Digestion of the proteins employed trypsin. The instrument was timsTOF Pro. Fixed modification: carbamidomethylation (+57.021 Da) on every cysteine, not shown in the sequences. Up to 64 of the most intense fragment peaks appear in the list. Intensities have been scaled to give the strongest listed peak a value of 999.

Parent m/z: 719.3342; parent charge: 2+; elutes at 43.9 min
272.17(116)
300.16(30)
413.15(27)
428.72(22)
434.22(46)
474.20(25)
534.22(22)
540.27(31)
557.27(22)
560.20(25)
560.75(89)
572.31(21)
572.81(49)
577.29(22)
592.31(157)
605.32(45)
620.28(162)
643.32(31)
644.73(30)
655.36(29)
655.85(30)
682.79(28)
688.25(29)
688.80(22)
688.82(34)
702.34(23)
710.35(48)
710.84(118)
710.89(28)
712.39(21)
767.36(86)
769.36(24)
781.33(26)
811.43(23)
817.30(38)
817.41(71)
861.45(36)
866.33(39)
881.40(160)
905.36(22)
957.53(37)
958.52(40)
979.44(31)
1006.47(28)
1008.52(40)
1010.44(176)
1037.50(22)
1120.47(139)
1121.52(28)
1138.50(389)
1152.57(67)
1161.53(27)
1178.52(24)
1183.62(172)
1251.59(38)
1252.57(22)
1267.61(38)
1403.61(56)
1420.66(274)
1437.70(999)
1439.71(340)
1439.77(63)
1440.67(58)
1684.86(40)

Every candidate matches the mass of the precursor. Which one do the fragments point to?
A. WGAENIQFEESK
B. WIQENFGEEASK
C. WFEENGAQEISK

Answer: B
How many b and y ions match? 2 for A, 8 for B and 1 for C.

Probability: 0.99
Assigned peaks: [(272.17, "a2"), (434.22, "y4"), (557.27, "b4"), (560.75, "y10-H2O^2"), (620.28, "y6"), (767.36, "y7"), (881.40, "y8"), (1010.44, "y9"), (1120.47, "y10-H2O"), (1138.50, "y10"), (1251.59, "y11")]